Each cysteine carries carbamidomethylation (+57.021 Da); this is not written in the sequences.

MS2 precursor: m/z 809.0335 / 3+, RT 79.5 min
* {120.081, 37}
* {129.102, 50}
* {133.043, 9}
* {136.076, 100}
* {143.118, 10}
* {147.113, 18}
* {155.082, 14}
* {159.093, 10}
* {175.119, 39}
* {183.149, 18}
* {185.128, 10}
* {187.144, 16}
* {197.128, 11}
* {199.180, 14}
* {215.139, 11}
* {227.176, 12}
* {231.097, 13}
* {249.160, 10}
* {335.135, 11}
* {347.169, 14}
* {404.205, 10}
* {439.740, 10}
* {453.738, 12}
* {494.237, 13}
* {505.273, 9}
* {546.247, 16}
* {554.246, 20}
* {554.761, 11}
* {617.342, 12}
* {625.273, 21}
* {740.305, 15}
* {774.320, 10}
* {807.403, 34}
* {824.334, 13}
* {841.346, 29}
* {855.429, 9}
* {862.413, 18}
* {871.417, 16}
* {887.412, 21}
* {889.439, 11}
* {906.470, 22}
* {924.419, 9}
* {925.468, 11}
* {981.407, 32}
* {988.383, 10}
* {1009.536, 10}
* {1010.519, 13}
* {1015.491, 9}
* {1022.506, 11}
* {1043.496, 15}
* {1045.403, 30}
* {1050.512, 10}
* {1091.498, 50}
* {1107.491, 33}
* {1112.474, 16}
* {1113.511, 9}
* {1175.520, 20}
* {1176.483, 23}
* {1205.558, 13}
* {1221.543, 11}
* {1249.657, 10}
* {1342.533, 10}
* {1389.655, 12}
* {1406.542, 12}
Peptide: SSYKLNNVLTEMGM[Oxidation]TDMFGDR, 98%
Modified residues: oxidation on M14 | Chemical formula: C101H161N27O36S3 | Precursor error: +1.1 ppm | Intensity explained: 41% | Bonds covered: 12 of 20 | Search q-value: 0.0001 | Measured neutral mass: 2424.079 Da | Residues the ladder does not order: S1-N7, T10-E11, G19-D20
Peaks accounted for:
imm(F): 120.08
imm(Y): 136.08
y1: 175.12
y3: 347.17
b7 2+: 404.21
b8 2+: 453.74
y4: 494.24
y5: 625.27
y6: 740.31
b7: 807.40
y7-NH3: 824.33
y7: 841.35
b8-NH3: 889.44
b8: 906.47
y9-CH4SO: 981.41
y8: 988.38
y9: 1045.40
b11: 1249.66
y12: 1406.54

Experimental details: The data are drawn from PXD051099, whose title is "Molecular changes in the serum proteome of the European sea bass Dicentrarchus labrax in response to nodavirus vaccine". This one is from Dicentrarchus labrax. Experimental condition: material: blood serum. Proteins were digested with trypsin. The experiment used Orbitrap Exploris 480 as its mass spectrometer.